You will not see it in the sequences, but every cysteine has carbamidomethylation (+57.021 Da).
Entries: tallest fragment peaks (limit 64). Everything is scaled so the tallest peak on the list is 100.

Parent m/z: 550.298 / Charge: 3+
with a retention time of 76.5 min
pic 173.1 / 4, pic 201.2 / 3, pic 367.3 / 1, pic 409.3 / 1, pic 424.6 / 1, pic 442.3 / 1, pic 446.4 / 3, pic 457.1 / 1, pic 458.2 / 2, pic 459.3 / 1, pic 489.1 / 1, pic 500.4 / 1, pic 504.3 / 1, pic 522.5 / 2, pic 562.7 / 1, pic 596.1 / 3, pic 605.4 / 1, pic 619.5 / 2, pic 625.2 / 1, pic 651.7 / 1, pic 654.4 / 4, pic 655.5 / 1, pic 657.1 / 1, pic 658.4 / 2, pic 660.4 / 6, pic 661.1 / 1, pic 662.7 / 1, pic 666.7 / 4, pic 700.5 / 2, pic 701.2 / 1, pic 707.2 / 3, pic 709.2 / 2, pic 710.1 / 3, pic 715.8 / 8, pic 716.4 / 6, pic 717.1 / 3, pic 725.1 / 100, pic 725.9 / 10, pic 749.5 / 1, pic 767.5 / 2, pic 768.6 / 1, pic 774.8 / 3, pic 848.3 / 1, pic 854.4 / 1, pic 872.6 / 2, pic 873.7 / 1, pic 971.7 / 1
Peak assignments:
- 660.4: y11 2+
- 725.1: y12 2+
- 774.8: y13 2+
- 201.2: b2
- 173.1: a2
Possible sequences:
- TVEETIKNEFPTLK, 0.99
Modifications: none
Formula: C74H121N17O25
Monoisotopic mass: 1647.8720 Da
Bond coverage: 3 of 13
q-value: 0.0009
Neutral mass: 1647.872 Da
Stretches of unproven order: E4-K14

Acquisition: Experimental condition: organism: Lotmaria passim; material: extracellular polymeric substances with extracellular vesicles from promastigotes; time: late-log phase; extract: 100,000 x g ultracentrifugation pellet, in-gel trypsin digest. Proteins were subjected to digestion with trypsin. Note that the data were acquired on LTQ Orbitrap Velos with CID fragmentation. Low-resolution MS/MS; allow 0.5 m/z on fragment masses.